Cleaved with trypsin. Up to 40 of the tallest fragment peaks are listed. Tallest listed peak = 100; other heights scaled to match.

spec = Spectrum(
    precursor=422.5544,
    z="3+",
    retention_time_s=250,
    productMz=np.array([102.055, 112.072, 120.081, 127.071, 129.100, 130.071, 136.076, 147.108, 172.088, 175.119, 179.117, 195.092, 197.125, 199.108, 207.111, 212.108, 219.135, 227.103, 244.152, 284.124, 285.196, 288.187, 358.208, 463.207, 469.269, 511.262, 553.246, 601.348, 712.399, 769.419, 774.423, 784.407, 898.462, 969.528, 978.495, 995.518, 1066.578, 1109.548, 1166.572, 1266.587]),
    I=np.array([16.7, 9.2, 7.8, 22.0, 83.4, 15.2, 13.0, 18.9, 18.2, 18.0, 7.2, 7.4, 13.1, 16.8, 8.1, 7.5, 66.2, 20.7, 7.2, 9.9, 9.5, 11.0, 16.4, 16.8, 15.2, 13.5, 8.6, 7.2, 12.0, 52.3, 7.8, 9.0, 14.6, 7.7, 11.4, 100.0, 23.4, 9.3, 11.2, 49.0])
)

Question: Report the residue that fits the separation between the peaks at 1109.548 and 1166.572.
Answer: Difference 57.024, in line with glycine (G) (residue mass 57.021).

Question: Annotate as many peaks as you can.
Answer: 358.208 = y(3) +PNK, 712.399 = y(6) +PEK, 769.419 = y(7) +G, 898.462 = y(8) +E, 995.518 = y(9) +P, 1109.548 = y(10) +N, 1166.572 = y(11) +G, 978.495 = y(9)-NH3, 129.100 = a(2), 199.108 = PE-CO internal, 227.103 = PE internal, 284.124 = PEG internal, 102.055 = Imm-E

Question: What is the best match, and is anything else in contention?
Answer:
1. VGNPEGPEKPNK (99%)

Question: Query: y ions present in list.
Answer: y3, y6, y7, y8, y9, y10 and y11.